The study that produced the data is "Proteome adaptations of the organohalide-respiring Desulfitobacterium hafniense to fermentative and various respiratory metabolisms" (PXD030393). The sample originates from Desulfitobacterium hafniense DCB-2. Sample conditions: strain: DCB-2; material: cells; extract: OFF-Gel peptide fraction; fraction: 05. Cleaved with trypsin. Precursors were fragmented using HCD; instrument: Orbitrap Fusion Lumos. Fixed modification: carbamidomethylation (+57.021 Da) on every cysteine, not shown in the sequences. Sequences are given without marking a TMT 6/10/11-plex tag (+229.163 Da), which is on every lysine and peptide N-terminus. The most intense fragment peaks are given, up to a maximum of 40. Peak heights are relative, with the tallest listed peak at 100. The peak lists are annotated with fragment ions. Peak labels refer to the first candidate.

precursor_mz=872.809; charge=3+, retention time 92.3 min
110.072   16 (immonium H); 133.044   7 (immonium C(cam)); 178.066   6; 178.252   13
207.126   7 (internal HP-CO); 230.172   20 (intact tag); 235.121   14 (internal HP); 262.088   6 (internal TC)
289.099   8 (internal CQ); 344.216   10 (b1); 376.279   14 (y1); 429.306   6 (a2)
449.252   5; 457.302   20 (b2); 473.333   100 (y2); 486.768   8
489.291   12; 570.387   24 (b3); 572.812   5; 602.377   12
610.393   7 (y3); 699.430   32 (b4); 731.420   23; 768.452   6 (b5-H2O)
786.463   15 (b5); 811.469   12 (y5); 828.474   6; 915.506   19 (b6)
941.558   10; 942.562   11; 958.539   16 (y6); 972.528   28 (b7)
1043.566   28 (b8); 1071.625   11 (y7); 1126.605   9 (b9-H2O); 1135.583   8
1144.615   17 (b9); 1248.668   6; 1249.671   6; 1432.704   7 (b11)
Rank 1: NLIESEGATCQIIFSNHPK (prob. 99%)
Monoisotopic mass: 2615.3783 Da
Matched intensity: 78%
Bond coverage: 16 of 18
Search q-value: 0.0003
Protein: Coenzyme F420:L-glutamate ligase-like domain-containing protein (Dhaf_4913, B8G0H1)
Position in protein: 167-185
Taxon: Desulfitobacterium hafniense
Observed mass: 2615.405 Da